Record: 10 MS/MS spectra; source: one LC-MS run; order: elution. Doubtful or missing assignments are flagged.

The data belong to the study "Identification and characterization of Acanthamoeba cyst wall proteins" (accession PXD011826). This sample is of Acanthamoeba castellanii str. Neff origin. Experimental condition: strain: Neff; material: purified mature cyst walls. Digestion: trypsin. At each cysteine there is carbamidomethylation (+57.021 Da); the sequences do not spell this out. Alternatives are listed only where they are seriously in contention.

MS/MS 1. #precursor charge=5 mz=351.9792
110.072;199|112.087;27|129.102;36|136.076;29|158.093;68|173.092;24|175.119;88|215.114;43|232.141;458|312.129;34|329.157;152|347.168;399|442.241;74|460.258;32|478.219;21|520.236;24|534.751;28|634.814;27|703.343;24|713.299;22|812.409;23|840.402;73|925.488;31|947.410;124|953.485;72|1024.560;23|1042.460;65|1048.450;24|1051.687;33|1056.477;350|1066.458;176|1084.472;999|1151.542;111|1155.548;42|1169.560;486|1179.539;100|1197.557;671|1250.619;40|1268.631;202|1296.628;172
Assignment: [+42.0106]-SDHKHYHHLVIDGR
Probability correct: 0.99
Runners-up: none found
Precursor error: -0.3 ppm
Cleavages seen: 7 of 13
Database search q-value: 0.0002
Peak identities: 110.072 H immonium, 112.087 R-17 immonium, 136.076 Y immonium, 158.093 y1-17, 175.119 y1, 215.114 y2-17, 232.141 y2, 329.157 y3-18, 347.168 y3, 442.241 y4-18, 947.410 b7, 1056.477 a8, 1066.458 b8-18, 1084.472 b8, 1169.560 a9, 1179.539 b9-18, 1197.557 b9, 1268.631 a10, 1296.628 b10

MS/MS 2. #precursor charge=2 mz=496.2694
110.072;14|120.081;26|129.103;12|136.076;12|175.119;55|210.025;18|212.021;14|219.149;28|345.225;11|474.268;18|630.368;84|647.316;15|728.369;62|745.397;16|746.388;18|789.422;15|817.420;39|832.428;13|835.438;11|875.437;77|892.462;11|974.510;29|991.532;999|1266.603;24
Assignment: VFDREVAR
Probability correct: 0.99
Runners-up: none found
Precursor error: -0.4 ppm
Cleavages seen: 7 of 7
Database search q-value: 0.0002
Peak identities: 120.081 F immonium, 175.119 y1, 219.149 a2, 345.225 y3, 474.268 y4, 630.368 y5, 647.316 b5, 728.369 b6-18, 745.397 y6, 746.388 b6, 789.422 a7, 817.420 b7, 875.437 y7-17, 892.462 y7, 991.532 p

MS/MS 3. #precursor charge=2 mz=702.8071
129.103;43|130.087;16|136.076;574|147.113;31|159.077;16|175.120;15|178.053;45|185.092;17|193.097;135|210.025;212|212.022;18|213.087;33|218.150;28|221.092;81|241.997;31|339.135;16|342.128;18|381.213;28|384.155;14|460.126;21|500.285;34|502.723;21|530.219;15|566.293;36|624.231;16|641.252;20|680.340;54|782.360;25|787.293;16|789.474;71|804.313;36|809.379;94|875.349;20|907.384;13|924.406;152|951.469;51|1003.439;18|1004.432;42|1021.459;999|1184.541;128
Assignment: GYYPDENGQYAK
Probability correct: 0.99
Runners-up: none found
Precursor error: +0.2 ppm
Cleavages seen: 9 of 11
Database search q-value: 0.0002
Peak identities: 129.103 y1-18, 130.087 y1-17, 136.076 Y immonium, 147.113 y1, 185.092 internal PD-28, 193.097 a2, 213.087 internal PD, 218.150 y2, 221.092 b2, 342.128 internal PDE, 381.213 y3, 384.155 b3, 502.723 y9-17^2, 566.293 y5, 641.252 internal PDENGQ, 680.340 y6, 809.379 y7, 907.384 y8-17, 924.406 y8, 1003.439 y9-18, 1004.432 y9-17, 1021.459 y9

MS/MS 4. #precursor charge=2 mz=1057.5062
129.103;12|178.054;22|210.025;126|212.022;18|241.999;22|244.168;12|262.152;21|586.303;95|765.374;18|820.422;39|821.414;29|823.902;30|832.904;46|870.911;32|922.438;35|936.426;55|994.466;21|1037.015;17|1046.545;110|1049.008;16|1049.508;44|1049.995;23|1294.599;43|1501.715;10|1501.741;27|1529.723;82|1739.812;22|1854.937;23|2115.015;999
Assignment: MESNRPLMPTHPHPNMPK
Probability correct: 0.60
Runners-up: none found
Peak identities: 129.103 y1-18, 244.168 y2, 586.303 y5, 820.422 y7, 1049.008 p-17^2, 1294.599 b11, 1739.812 b15

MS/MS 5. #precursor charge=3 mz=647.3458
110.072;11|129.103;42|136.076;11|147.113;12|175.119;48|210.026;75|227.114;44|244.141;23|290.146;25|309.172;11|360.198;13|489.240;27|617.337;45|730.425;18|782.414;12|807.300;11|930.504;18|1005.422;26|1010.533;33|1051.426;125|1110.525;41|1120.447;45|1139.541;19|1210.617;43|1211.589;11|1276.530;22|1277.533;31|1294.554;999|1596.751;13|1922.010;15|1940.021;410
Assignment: GLKRPDDLDEAIKEGQR
Probability correct: 0.90
Runners-up: none found
Precursor error: +1.7 ppm
Cleavages seen: 7 of 16
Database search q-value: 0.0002
Peak identities: 175.119 y1, 309.172 y5^2, 360.198 y3, 489.240 y4, 617.337 y5, 730.425 y6, 782.414 b7, 930.504 y8, 1010.533 b9, 1210.617 b11, 1940.021 p

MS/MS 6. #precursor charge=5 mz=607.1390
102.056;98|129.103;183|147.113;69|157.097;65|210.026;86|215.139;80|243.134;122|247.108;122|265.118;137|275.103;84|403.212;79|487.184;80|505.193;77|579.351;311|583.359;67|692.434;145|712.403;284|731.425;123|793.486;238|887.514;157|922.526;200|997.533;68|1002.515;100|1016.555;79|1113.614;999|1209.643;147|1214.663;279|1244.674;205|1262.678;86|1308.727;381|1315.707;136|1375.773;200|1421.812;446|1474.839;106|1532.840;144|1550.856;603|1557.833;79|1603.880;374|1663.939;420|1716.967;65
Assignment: LRELAEVADKHLVEITTPEGVSIKPMR
Probability correct: 0.99
Runners-up: none found
Precursor error: +1.7 ppm
Cleavages seen: 14 of 26
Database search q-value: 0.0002
Peak identities: 102.056 E immonium, 129.103 internal GV-28, 157.097 internal GV, 215.139 internal IT, 243.134 internal EL, 403.212 y3, 583.359 b5, 712.403 b6, 731.425 y6, 887.514 y8, 997.533 b9, 1016.555 y9, 1113.614 y10, 1214.663 y11, 1244.674 b11-18, 1262.678 b11, 1315.707 y12, 1375.773 b12, 1474.839 b13, 1557.833 y14, 1603.880 b14, 1716.967 b15

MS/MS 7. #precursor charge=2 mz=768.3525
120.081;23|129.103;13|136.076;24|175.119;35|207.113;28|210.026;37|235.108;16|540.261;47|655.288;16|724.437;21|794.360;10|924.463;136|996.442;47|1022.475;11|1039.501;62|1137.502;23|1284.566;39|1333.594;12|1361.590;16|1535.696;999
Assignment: AYFDDLRDYMAR
Probability correct: 0.99
Runners-up: none found
Precursor error: +1.9 ppm
Cleavages seen: 5 of 11
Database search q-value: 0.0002
Peak identities: 120.081 F immonium, 136.076 Y immonium, 175.119 y1, 207.113 a2, 235.108 b2, 540.261 y4, 655.288 y5, 794.360 y6-17, 996.442 b8, 1022.475 y8-17, 1039.501 y8, 1137.502 y9-17, 1284.566 y10-17, 1333.594 a11, 1361.590 b11, 1535.696 p

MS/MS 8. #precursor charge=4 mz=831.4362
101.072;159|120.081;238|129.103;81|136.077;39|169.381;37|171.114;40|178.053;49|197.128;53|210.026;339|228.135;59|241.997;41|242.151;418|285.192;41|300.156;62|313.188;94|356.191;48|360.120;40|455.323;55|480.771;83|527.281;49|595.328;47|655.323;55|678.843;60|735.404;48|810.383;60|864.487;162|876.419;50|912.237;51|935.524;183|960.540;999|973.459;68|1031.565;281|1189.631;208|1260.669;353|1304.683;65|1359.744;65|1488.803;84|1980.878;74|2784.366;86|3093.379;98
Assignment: GALADVDSSFKEFLQQVQVASAAPTSASELKK
Probability correct: 0.90
Runners-up: none found
Precursor error: +1.9 ppm
Cleavages seen: 8 of 31
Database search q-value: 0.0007
Peak identities: 101.072 a2, 120.081 F immonium, 129.103 y1-18, 171.114 internal VA, 228.135 internal QV, 242.151 b3, 285.192 a4, 300.156 internal LAD, 313.188 b4, 356.191 internal QQV, 480.771 y9^2, 527.281 b6, 595.328 y12^2, 735.404 y15-18^2, 960.540 y9, 1031.565 y10, 1189.631 y12, 1260.669 y13, 1359.744 y14

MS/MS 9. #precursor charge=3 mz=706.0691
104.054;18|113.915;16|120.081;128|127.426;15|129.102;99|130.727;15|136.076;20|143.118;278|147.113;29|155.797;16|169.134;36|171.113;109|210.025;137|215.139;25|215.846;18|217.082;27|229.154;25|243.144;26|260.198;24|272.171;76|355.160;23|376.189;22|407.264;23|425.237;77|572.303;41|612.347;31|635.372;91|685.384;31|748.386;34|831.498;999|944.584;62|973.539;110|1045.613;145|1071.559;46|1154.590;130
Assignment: GITDESLNKLTLPVLDFLK
Probability correct: 0.90
Runners-up: none found
Precursor error: +1.3 ppm
Cleavages seen: 8 of 18
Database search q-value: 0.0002
Peak identities: 120.081 F immonium, 129.102 y1-18, 143.118 a2, 147.113 y1, 171.113 b2, 215.139 internal IT, 217.082 internal TD, 243.144 internal NK, 260.198 y2, 376.189 internal LDF, 407.264 y3, 425.237 internal PVLD, 572.303 internal PVLDF, 635.372 y5, 831.498 y7, 944.584 y8, 973.539 y17^2, 1045.613 y9, 1071.559 b10, 1154.590 b11-18

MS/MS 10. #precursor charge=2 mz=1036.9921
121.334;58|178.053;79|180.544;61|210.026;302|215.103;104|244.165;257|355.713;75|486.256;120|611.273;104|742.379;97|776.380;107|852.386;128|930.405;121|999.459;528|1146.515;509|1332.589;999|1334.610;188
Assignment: VDEGLNLWFFTEFCAPK
Probability correct: 0.90
Runners-up: none found
Precursor error: -0.8 ppm
Cleavages seen: 6 of 16
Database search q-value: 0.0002
Peak identities: 215.103 b2, 244.165 y2, 611.273 b6-17, 852.386 y7, 999.459 y8, 1146.515 y9, 1332.589 y10